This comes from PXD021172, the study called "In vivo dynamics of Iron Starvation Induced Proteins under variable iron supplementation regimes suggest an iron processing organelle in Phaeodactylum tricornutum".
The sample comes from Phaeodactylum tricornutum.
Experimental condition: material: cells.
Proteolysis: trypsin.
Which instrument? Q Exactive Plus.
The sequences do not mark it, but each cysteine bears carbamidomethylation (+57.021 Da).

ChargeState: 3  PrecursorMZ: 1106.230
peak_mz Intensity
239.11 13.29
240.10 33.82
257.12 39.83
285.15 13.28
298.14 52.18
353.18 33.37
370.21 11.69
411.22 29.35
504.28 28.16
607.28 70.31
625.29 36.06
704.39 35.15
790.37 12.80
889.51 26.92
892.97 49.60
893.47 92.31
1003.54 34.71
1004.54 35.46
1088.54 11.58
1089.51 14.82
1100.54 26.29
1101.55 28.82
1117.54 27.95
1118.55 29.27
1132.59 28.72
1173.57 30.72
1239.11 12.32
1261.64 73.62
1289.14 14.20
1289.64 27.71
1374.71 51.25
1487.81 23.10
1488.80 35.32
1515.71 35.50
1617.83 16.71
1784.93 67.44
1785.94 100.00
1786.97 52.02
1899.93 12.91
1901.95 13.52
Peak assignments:
- 504.28: y4
- 704.39: y6 +TV
- 889.51: y8 +GK
- 1003.54: y9 +N
- 1132.59: y10 +E
- 1261.64: y11 +E
- 1374.71: y12 +I
- 1487.81: y13 +L
- 1784.93: y16 +PAE
- 892.97: y16^2
- 1899.93: y17 +D
- 1117.54: y20^2 +GNY
- 257.12: b2 +QQ
- 370.21: b3 +L
- 239.11: b2-H2O
- 240.10: b2-NH3
- 353.18: b3-NH3
- 625.29: b6-NH3
- 1515.71: b14-NH3
- 1100.54: prec-NH3^3
- 285.15: int(LGN)
- 298.14: int(PAE)
- 411.22: int(PAEL)
- 893.47: y16^2 13C
- 1004.54: y9 13C
- 1488.80: y13 13C
- 1785.94: y16 13C
Peptide candidates:
1) QQLGNTVTLQGNYDPAELIEENGKTVETVR [90%]
Modified residues: none
Chemical formula: C141H230N40O52
Theoretical neutral mass: 3315.6583 Da
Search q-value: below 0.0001
Protein: Uroporphyrinogen decarboxylase (hemE, B7GB77)
Residues: 286-315
Residues whose order the peaks leave open: G4-Q10, G11-Y13, P15-E17, G23-K24, T25-V26, E27-R30